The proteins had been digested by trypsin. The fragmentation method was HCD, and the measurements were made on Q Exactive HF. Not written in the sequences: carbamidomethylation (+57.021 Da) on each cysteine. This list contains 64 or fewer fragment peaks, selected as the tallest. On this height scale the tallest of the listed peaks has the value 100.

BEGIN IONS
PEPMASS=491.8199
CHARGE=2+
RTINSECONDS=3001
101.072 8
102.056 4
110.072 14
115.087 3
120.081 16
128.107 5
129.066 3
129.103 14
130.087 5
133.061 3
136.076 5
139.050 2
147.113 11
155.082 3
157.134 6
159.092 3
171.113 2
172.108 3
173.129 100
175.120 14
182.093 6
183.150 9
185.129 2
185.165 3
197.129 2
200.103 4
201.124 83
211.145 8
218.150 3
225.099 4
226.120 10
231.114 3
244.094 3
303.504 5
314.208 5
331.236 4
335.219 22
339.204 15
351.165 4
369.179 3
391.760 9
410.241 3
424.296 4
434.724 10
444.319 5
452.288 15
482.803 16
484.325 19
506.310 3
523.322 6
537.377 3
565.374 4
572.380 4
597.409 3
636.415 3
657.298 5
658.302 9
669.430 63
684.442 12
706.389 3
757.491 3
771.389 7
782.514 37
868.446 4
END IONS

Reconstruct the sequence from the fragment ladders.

The precursor is at m/z 491.8199, its charge is 2+, and its neutral mass is 981.625 Da.

Start at 19.018 (water plus a proton) and follow the y series from the C-terminus:
y1 147.113: +128.095 = K
y2 218.150: +71.037 = A
y3 331.236: +113.086 = L/I
y4 444.319: +113.083 = L/I
y5 572.380: +128.061 = Q
y6 669.430: +97.050 = P
y7 782.514: +113.084 = L/I
MH+ exceeds the last y ion by 200.12, corresponding to tentatively L/I + S, or T + V, order unknown

With a proton (1.007) as the starting point, the b ladder from the N-terminus reads:
b2 201.124: +200.117 = tentatively L/I + S, or T + V, order unknown
b3 314.208: +113.084 = L/I

Partial sequence: [200.117]LPQLLAK. Read L as L or I.

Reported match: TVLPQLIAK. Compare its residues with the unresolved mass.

200.117 = TV (calculated 200.116)
The whole peptide comes to 981.622 Da, against 981.625 measured.

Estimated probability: 0.99
Fragment matches: 147.113 -> y1; 218.150 -> y2; 331.236 -> y3; 444.319 -> y4; 572.380 -> y5; 669.430 -> y6; 335.219 -> y6++; 782.514 -> y7; 391.760 -> y7++; 201.124 -> b2; 314.208 -> b3; 129.103 -> y1-H2O; 130.087 -> y1-NH3; 173.129 -> a2; 157.134 -> internal IA-CO; 183.150 -> internal LP-CO; 185.129 -> internal IA; 211.145 -> internal LP; 226.120 -> internal PQ; 339.204 -> internal LPQ; 452.288 -> internal LPQL; 523.322 -> internal PQLIA; 101.072 -> immonium Q